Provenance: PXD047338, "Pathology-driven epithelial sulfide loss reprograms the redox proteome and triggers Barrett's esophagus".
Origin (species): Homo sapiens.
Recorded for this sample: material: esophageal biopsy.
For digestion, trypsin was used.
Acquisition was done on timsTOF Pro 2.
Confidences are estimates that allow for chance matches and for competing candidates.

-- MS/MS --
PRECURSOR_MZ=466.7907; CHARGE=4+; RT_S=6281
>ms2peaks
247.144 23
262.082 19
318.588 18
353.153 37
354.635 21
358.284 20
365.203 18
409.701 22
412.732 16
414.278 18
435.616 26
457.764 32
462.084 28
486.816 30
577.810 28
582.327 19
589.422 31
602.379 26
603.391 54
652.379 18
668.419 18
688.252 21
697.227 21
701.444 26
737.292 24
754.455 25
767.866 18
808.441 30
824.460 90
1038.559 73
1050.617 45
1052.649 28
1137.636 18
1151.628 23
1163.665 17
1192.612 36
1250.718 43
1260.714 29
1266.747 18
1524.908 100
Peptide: ILISLRPQELVDVIKK
Assignment confidence: 0.90
Elemental formula: C86H154N22O23 | Calculated mass: 1863.1557 Da | Error: -11.8 ppm | Residues the ladder does not order: S4-E9, D12-K16
Ions assigned: 602.379 = y5, 701.444 = y6, 754.455 = y13-NH3²⁺, 1050.617 = b9, 1524.908 = y13